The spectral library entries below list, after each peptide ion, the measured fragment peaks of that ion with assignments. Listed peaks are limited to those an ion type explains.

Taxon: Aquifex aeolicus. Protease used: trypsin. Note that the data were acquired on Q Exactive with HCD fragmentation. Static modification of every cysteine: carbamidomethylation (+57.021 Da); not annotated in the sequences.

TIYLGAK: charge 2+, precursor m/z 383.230
171.113 ... 12 = int. LG
187.144 ... 999 = a2
197.129 ... 27 = b2-H2O
200.140 ... 24 = y2-H2O
201.125 ... 12 = y2-NH3
215.139 ... 103 = b2
218.151 ... 52 = y2
249.159 ... 91 = int. IY-CO
275.172 ... 253 = y3
277.154 ... 62 = int. IY
334.176 ... 109 = int. YLG
388.256 ... 139 = y4
405.212 ... 41 = int. YLGA
551.319 ... 641 = y5
664.401 ... 57 = y6
How sure: 0.99

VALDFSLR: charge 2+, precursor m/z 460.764
158.092 ... 54 = y1-NH3
171.113 ... 503 = b2
175.119 ... 363 = y1
271.176 ... 80 = y2-NH3
375.236 ... 103 = y3
522.303 ... 769 = y4
637.329 ... 874 = y5
750.413 ... 999 = y6
821.451 ... 645 = y7
How sure: 0.99

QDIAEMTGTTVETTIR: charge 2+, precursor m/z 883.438
175.119 ... 185 = y1
185.127 ... 50 = int. IA
201.087 ... 241 = int. AE
201.122 ... 137 = int. TV
216.098 ... 66 = a2
226.083 ... 110 = b2-H2O
233.095 ... 53 = int. MT
244.093 ... 559 = b2
288.207 ... 60 = y2
339.167 ... 81 = b3-H2O
340.152 ... 231 = b3-NH3
357.176 ... 389 = b3
410.206 ... 124 = b4-H2O
411.190 ... 231 = b4-NH3
428.212 ... 93 = b4
490.299 ... 106 = y4
539.253 ... 125 = b5-H2O
540.232 ... 162 = b5-NH3
557.255 ... 89 = b5
619.343 ... 185 = y5
718.406 ... 75 = y6
819.458 ... 213 = y7
874.426 ... 367 = prec-H2O^2
920.505 ... 161 = y8
977.525 ... 762 = y9
1060.559 ... 139 = y10-H2O
1078.573 ... 999 = y10
1209.615 ... 761 = y11
1320.643 ... 135 = y12-H2O
1338.653 ... 470 = y12
1409.699 ... 602 = y13
1522.781 ... 123 = y14
How sure: 0.99

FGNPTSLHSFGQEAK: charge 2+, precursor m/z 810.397
199.108 ... 272 = int. PT
205.097 ... 188 = b2
218.151 ... 328 = y2
319.140 ... 302 = b3
329.148 ... 398 = int. QEA
637.310 ... 197 = b12^2
651.334 ... 999 = y12^2
679.342 ... 310 = y6
708.352 ... 235 = y13^2
736.859 ... 240 = y14^2
737.352 ... 245 = b14^2
766.370 ... 404 = y7
801.876 ... 295 = prec-NH3^2
854.418 ... 257 = b8
903.432 ... 855 = y8
1016.520 ... 278 = y9
1103.560 ... 444 = y10
1204.593 ... 367 = y11
1301.649 ... 538 = y12
1402.656 ... 232 = b13
How sure: 0.99

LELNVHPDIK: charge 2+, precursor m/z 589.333
200.140 ... 76 = int. LN-CO
213.087 ... 109 = int. PD
215.139 ... 953 = a2
228.134 ... 173 = int. LN
243.134 ... 999 = b2
260.197 ... 837 = y2
326.171 ... 78 = int. PDI
356.218 ... 114 = b3
375.224 ... 111 = y3
464.262 ... 144 = int. LNVH
468.269 ... 143 = y8^2
470.264 ... 89 = b4
472.276 ... 782 = y4
591.328 ... 200 = y5-H2O
609.336 ... 340 = y5
678.395 ... 74 = a6
706.392 ... 177 = b6
708.405 ... 214 = y6
822.447 ... 423 = y7
918.463 ... 250 = b8
935.531 ... 638 = y8
1064.575 ... 175 = y9
How sure: 0.99

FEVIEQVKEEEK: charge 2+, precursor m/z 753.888
249.123 ... 377 = a2
277.118 ... 999 = b2
376.187 ... 528 = b3
534.246 ... 157 = y4
566.300 ... 143 = y9^2
615.831 ... 583 = y10^2
761.405 ... 199 = y6
889.456 ... 248 = y7
1018.505 ... 575 = y8
1131.583 ... 590 = y9
1230.656 ... 302 = y10
How sure: 0.99